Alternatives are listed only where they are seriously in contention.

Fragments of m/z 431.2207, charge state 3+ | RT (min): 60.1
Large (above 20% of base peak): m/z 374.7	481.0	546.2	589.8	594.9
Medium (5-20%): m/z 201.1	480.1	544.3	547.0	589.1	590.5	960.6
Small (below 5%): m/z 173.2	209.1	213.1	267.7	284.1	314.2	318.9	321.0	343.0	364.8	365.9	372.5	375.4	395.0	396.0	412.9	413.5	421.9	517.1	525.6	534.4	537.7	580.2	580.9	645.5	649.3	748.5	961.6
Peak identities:
| m/z | ion |
|---|---|
| 534.4 | y4 |
| 267.7 | y4²⁺ |
| 649.3 | y5 |
| 748.5 | y6 |
| 374.7 | y6²⁺ |
| 960.6 | y8 |
| 481.0 | y8²⁺ |
| 321.0 | y8³⁺ |
| 546.2 | y9²⁺ |
| 364.8 | y9³⁺ |
| 589.8 | y10²⁺ |
| 201.1 | b2 |
| 544.3 | b5 |
| 580.9 | y10-H2O²⁺ |
| 314.2 | b3-H2O |
| 173.2 | a2 |
| 961.6 | y8 iso1 |
Rank 1: ISMPDVDLHMK(+6) - high
Modifications: a heavy SILAC label on K11
Molecular formula: C49[13C]6H92N14O17S2
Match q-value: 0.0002
Source protein: AHNAK nucleoprotein (Ahnak, E9Q616)
Location: 945-955
Organism: Mus musculus

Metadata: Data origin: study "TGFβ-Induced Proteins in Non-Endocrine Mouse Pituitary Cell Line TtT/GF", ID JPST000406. The material is from Mus musculus. The study asks which proteins are induced by TGFβ in the mouse pituitary cell line TtT/GF, which has folliculostellate and pericyte-like properties. SILAC was used: vehicle-treated cells in light medium were mixed with heavy-labelled cells treated with TGFβ or with the TGFβ receptor I inhibitor SB431542, in three experiments, with fractionated samples measured twice. TtT/GF cells SILAC-labelled (light Arg/Lys vs 13C6 Arg/Lys); vehicle (light) mixed with TGFβ or SB431542 (heavy) samples; proteins fractionated into about 24 fractions; LC-MS/MS on LTQ Orbitrap. Sample conditions: strain: TtT/GF; material: cultured cells; silac mix: vehicle (light) and SB431542 TGFβ receptor I inhibitor (heavy); fraction: fraction 9. The digest was prepared with trypsin. Mass spectrometer: LTQ Orbitrap. Fragment m/z values are accurate only to about 0.5.